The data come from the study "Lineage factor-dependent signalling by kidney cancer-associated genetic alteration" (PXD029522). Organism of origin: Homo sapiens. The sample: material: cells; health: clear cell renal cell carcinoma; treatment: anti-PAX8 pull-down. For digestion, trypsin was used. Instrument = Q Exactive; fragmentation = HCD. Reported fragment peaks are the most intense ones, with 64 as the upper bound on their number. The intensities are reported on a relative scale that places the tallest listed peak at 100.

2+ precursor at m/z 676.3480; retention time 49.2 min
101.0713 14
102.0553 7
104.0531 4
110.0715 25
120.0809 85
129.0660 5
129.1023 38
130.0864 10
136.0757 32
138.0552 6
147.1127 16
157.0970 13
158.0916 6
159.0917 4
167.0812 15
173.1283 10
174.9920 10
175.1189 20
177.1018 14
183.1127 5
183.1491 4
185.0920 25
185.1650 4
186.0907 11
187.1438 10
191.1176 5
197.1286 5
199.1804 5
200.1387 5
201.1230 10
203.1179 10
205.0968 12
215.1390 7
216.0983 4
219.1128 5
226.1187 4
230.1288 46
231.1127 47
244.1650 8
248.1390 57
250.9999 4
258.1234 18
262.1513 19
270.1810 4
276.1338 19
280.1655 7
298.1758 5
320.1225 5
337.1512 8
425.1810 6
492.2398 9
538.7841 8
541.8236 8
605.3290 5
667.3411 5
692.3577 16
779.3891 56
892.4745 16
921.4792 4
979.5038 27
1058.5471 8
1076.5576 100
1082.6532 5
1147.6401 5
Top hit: QFPSISSLTESR
Probability correct: 0.99
Modifications: none
Calculated monoisotopic mass: 1350.6779 Da
Precursor error: +2.6 ppm
Share of listed intensity explained: 61%
Bond coverage: 9 of 11
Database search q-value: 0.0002
Protein match: Runt-related transcription factor 2 (RUNX2, Q13950)
Protein positions: 375-386
Identified fragments:
1076.5576,y10
120.0809,Imm-F
248.1390,a2
779.3891,y7
979.5038,y9
185.0920,internal-PS
175.1189,y1
262.1513,y2
276.1338,b2
258.1234,b2-18
892.4745,y8
692.3577,y6
167.0812,internal-PS-18
101.0713,a1
157.0970,internal-PS-28
173.1283,internal-SI-28
201.1230,internal-SI
187.1438,internal-LT-28
492.2398,y4
538.7841,y10^2+
1058.5471,y10-18
102.0553,Imm-E
280.1655,internal-PSI-18
215.1390,internal-LT
158.0916,y1-17
183.1127,internal-SI-18
298.1758,internal-PSI
605.3290,y5
667.3411,prec-18^2+
197.1286,internal-LT-18